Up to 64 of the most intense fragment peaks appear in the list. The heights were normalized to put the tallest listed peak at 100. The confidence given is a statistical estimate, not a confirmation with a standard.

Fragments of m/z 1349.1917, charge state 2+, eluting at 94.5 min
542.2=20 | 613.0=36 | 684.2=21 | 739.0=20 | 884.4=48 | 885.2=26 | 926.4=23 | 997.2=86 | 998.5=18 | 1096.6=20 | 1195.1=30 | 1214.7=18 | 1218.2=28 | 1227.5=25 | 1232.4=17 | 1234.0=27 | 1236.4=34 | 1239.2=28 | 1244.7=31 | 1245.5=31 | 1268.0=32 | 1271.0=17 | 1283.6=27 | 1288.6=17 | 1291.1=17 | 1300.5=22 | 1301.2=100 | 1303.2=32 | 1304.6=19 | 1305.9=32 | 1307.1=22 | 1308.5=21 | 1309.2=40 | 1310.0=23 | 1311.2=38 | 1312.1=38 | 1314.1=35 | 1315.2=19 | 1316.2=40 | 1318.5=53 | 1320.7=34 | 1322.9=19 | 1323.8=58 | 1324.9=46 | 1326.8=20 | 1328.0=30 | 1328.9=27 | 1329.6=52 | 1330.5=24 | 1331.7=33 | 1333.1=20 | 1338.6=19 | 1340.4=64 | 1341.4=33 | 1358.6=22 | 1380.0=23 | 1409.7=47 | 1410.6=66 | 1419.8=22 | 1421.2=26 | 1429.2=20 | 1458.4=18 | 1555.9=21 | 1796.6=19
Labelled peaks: 542.2 b4-NH3, 684.2 b6-NH3, 884.4 b8-NH3, 885.2 b8-NH3 13C, 926.4 y9, 1096.6 y11, 1227.5 b11-NH3, 1244.7 b11, 1340.4 precursor-H2O^2
Peptide call: [Carbamidomethyl]-QFLLAAEAIDDIPFGITSNSGVFSK
Conf.: very weak
Precursor neutral mass: 2696.369 Da

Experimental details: Proteolysis was carried out with trypsin. The spectra were recorded with CID fragmentation. Fragment masses are of low resolution, good to about 0.5 m/z.